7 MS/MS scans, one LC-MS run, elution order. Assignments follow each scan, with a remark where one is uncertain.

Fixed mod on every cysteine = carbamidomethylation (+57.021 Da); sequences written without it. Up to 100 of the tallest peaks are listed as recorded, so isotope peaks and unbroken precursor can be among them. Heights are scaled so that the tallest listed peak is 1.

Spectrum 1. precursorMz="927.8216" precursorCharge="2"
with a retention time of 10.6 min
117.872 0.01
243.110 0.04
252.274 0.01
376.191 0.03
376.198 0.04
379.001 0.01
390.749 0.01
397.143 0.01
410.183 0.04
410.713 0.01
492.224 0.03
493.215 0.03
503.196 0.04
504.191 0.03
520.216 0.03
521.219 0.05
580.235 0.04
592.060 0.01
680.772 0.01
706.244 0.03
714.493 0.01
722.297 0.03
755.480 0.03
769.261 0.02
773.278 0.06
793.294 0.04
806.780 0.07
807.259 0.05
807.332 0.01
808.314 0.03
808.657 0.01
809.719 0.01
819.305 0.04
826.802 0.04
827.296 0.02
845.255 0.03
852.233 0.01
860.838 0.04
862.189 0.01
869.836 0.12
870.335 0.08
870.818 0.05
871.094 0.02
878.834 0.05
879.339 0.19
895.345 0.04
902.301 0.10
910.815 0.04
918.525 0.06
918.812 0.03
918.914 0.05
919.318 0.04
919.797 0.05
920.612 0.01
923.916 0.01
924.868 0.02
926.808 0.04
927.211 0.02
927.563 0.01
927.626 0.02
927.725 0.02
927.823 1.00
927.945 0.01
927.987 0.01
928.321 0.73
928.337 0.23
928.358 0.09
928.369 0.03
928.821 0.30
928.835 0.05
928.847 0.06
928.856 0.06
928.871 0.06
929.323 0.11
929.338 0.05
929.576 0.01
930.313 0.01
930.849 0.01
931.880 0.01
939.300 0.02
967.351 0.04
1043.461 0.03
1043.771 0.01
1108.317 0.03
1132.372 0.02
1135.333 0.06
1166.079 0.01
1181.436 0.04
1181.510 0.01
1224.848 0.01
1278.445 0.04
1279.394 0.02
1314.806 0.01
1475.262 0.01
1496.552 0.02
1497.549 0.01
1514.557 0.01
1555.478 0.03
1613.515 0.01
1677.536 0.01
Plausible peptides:
- NQGGYGGSS(ph)SSSSY(ph)GSGR - tentative, 45%
- NQGGYGGS(ph)SSSSSY(ph)GSGR - tentative, 40%
The doubt is over which residue is modified.
Measured neutral mass: 1853.629 Da
Matched peaks (best match): 243.110 b2, 376.191 y4, 492.224 a5, 503.196 b5-NH3, 520.216 b5, 706.244 y6, 769.261 y15-H2O^2, 793.294 y7, 806.780 y16^2, 870.818 y17^2, 878.834 prec-H3PO4^2, 918.812 prec-H2O^2, 919.318 prec-NH3^2, 927.823 prec^2, 928.321 prec^2+i, 967.351 y9, 1132.372 b12-NH3, 1514.557 y16-H3PO4

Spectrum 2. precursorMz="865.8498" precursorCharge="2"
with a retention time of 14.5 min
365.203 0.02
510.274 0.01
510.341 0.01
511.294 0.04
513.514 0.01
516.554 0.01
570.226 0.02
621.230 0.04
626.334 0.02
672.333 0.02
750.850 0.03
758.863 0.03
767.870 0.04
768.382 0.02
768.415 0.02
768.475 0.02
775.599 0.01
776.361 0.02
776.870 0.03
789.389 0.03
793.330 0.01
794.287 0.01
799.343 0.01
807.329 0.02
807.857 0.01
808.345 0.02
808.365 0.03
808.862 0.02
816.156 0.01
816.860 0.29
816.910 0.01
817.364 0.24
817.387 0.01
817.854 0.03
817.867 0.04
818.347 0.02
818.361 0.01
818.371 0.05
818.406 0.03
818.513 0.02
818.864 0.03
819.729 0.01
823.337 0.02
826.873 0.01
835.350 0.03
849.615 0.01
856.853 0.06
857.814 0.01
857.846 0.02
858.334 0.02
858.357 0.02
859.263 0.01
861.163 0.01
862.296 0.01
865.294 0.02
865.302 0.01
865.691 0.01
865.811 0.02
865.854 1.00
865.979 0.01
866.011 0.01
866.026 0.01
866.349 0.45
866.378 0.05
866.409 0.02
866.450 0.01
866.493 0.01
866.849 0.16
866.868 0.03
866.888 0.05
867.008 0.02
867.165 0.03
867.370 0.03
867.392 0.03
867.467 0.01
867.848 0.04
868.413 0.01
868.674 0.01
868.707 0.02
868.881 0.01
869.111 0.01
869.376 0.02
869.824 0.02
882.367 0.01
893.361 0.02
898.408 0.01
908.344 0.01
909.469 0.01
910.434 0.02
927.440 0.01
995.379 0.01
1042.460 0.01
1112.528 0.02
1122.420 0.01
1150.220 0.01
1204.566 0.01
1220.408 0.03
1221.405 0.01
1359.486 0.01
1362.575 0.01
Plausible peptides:
- RGLNS(ph)QSS(ph)DDHLNK - fair, 80%
Measured neutral mass: 1729.685 Da
Matched peaks: 510.274 b5-H3PO4, 511.294 y4, 626.334 y5, 816.860 prec-H3PO4^2, 817.364 prec-H3PO4^2+i, 817.867 prec-H3PO4^2+2i, 818.371 prec-H3PO4^2+3i, 823.337 b7, 856.853 prec-H2O^2, 908.344 y7, 995.379 y8, 1122.420 b10-H3PO4, 1220.408 b10, 1221.405 b10+i

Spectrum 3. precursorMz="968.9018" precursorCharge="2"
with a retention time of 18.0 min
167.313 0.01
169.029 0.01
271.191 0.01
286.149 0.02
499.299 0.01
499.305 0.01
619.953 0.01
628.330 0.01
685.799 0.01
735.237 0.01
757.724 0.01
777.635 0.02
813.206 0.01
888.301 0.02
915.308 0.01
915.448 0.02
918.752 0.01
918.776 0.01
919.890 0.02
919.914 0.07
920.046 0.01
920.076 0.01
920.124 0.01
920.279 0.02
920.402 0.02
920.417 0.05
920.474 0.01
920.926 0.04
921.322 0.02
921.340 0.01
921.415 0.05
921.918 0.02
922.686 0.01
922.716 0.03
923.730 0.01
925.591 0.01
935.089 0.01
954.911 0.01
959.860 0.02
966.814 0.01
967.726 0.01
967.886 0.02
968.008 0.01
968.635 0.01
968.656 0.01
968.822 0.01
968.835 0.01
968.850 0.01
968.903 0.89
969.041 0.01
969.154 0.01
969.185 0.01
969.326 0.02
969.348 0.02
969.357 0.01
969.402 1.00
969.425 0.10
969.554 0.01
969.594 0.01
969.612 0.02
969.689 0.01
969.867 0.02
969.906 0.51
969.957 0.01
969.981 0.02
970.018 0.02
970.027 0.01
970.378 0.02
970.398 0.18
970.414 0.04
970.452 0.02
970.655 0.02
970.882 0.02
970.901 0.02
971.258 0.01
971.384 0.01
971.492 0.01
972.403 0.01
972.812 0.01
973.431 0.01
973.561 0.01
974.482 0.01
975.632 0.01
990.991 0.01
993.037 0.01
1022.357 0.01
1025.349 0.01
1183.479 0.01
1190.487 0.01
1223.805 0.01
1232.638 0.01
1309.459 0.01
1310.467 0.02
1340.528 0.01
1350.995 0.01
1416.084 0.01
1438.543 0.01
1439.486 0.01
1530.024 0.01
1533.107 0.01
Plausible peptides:
- (pyro)-QAREES(ph)EESEAEPVQR - good, 85%
- (pyro)-QAREESEES(ph)EAEPVQR - speculative, 5%
The doubt is over which residue is modified.
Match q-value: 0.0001 | Source protein: HIRA-interacting protein 3 (HIRIP3, Q9BW71) | Position in protein: 191-206 | Organism: Homo sapiens | Measured neutral mass: 1935.789 Da
Matched peaks (best match): 286.149 y2-NH3, 499.299 y4, 628.330 y5, 915.448 y8, 919.914 prec-H3PO4^2, 968.903 prec^2, 1022.357 b8, 1309.459 b11, 1340.528 y11

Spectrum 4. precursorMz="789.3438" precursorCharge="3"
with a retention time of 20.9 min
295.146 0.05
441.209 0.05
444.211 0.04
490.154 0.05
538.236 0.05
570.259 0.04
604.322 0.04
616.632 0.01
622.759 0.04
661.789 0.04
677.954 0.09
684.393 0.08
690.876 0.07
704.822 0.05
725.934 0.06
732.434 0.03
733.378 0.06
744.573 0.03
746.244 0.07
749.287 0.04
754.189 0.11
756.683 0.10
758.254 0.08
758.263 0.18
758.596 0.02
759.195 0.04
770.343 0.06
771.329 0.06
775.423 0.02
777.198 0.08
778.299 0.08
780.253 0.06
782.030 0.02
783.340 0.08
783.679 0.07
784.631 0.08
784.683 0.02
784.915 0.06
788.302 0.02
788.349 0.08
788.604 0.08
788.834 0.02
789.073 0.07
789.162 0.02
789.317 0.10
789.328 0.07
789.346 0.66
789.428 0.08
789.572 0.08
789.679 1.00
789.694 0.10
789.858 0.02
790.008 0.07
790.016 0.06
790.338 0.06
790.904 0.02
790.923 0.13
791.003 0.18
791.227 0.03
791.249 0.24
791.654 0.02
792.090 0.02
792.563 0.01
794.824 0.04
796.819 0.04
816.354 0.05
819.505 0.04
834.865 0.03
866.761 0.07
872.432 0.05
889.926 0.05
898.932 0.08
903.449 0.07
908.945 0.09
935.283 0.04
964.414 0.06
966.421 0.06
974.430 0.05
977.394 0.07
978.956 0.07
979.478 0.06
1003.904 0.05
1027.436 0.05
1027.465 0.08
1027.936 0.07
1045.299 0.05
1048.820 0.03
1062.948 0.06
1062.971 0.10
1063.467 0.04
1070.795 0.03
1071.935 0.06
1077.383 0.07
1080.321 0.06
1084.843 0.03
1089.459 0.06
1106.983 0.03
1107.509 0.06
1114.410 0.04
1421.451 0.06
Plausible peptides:
- GPSAAGEQEPDKES(ph)GASVDEVAR - good, 85%
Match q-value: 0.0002 | Source protein: Methionine aminopeptidase 2 (METAP2, P50579) | Position in protein: 47-69 | Organism: Homo sapiens | Measured neutral mass: 2365.010 Da
Matched peaks: 295.146 y5^2, 441.209 b6, 570.259 b7, 756.683 prec-H3PO4^3, 770.343 y14^2, 783.340 prec-H2O^3, 783.679 prec-H2O^3+i, 789.346 prec^3, 789.679 prec^3+i, 790.008 prec^3+2i, 790.338 prec^3+3i, 834.865 y15^2, 903.449 y9, 1027.436 y19^2, 1027.936 y19^2+i, 1062.948 y20^2

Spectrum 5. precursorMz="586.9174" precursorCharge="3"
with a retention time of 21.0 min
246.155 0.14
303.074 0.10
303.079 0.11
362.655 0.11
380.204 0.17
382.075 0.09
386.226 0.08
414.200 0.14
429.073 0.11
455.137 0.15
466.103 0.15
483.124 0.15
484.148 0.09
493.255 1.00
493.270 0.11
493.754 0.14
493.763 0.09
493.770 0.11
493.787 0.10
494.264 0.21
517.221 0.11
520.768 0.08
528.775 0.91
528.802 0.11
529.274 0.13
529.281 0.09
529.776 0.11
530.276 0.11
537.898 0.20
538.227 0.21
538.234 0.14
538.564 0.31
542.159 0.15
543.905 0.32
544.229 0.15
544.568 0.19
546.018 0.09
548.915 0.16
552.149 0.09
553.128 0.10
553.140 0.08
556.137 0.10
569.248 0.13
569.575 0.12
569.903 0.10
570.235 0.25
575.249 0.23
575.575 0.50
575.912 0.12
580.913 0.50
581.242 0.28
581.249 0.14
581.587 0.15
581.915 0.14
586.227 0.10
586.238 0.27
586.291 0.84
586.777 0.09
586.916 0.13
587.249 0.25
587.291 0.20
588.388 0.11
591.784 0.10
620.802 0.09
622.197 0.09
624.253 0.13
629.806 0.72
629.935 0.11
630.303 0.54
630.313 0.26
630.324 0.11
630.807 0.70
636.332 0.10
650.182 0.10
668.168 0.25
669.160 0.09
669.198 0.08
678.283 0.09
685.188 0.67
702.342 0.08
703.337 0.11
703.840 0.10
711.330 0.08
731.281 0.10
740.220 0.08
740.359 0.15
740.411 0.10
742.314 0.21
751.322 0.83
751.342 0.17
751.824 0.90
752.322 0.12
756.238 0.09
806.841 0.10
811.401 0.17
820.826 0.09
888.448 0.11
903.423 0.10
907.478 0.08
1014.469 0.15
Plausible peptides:
- EQY(ph)SDAPEEIRDAR - firm, 99%
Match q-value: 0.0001 | Source protein: Neuroguidin (NGDN, Q8NEJ9) | Position in protein: 211-224 | Organism: Homo sapiens | Measured neutral mass: 1757.730 Da
Matched peaks: 246.155 y2, 380.204 y6^2, 483.124 b3-H2O, 493.255 y8^2, 493.754 y8^2+i, 528.775 y9^2, 529.274 y9^2+i, 529.281 y9^2+i, 529.776 y9^2+2i, 530.276 y9^2+3i, 580.913 prec-H2O^3, 581.249 prec-H2O^3+i, 581.587 prec-H2O^3+2i, 586.916 prec^3, 587.249 prec^3+i, 620.802 y11-H2O^2, 629.806 y11^2, 630.303 y11^2+i, 630.313 y11^2+i, 630.807 y11^2+2i, 685.188 b5-H2O, 740.359 int PEEIRD, 742.314 y12-H2O^2, 751.322 y12^2, 751.824 y12^2+i, 752.322 y12^2+2i, 806.841 y13-NH3^2, 888.448 y7

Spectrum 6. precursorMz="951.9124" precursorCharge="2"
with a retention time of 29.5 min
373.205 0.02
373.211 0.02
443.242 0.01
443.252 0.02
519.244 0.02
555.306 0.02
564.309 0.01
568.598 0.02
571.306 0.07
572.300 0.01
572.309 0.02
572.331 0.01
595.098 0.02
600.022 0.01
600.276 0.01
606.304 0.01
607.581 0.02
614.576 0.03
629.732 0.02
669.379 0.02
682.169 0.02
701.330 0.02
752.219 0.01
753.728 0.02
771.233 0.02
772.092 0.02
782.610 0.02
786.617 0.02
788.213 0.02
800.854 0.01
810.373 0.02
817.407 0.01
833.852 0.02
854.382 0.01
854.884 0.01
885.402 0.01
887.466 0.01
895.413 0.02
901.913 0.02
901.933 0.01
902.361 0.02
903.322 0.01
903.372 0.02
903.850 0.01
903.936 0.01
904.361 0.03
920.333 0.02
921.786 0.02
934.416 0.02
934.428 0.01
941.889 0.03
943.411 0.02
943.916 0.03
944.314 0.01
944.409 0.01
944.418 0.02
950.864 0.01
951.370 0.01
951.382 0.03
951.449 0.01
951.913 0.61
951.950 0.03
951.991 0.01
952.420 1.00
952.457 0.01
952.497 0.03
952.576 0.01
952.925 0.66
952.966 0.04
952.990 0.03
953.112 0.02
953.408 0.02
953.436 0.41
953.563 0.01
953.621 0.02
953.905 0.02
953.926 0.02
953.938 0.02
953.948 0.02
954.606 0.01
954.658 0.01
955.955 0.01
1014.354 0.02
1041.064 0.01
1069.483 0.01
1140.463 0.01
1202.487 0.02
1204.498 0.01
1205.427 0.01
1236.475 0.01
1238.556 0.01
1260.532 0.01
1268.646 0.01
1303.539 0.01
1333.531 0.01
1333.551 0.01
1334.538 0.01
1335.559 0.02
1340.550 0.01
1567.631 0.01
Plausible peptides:
- VHTDFTPSPY(ph)DTDSLK - good, 85%
Measured neutral mass: 1901.810 Da
Matched peaks: 600.276 b5, 701.330 b6, 833.852 y14^2, 885.402 b8, 902.361 y15^2, 943.411 prec-NH3^2, 943.916 prec-NH3^2+i, 944.418 prec-NH3^2+2i, 951.913 prec^2, 952.420 prec^2+i, 1202.487 y10, 1303.539 y11

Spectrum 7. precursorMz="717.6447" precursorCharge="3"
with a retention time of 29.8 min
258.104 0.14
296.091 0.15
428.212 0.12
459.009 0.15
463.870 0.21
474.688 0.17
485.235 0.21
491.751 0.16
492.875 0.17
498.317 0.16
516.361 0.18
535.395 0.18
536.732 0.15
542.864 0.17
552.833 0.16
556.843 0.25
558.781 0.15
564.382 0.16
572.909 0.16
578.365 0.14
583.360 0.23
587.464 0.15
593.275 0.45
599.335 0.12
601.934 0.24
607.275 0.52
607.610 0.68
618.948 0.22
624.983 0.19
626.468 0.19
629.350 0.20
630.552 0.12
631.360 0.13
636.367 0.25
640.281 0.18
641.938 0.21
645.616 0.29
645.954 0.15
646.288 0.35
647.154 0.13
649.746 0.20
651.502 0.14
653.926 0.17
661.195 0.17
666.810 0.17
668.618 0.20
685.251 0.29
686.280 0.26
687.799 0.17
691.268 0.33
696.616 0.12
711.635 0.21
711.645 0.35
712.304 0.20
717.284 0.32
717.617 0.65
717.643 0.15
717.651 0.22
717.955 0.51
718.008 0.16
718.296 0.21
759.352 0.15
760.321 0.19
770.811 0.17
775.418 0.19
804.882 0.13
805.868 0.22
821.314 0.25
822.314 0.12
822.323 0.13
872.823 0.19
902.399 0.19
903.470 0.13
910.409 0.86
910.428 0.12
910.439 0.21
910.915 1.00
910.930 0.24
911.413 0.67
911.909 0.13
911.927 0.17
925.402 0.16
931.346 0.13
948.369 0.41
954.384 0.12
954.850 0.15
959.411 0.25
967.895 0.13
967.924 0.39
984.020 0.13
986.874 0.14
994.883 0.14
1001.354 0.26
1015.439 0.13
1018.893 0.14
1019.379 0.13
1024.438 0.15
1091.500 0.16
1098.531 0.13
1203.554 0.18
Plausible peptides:
- DTDPDSKPFSLQETY(ph)EAK - good, 90%
Measured neutral mass: 2149.912 Da
Matched peaks: 428.212 int PDSK, 474.688 y7^2, 536.732 b10-H2O^2, 593.275 b11-H2O^2, 607.275 y15^3, 607.610 y15^3+i, 645.616 y16^3, 645.954 y16^3+i, 687.799 y11-H2O^2, 691.268 y5, 711.645 prec-H2O^3, 717.643 prec^3, 910.409 y15^2, 910.915 y15^2+i, 911.413 y15^2+2i, 911.909 y15^2+3i, 931.346 y7-NH3, 948.369 y7, 959.411 y16-NH3^2, 967.924 y16^2, 1203.554 b11

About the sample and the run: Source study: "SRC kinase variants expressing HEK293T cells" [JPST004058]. The origin of the sample is Homo sapiens. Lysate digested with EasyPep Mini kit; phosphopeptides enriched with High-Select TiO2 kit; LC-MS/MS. Recorded for this sample: strain: HEK293T; material: cell lysate; extract: TiO2 phosphopeptide enrichment. Proteolysis: trypsin.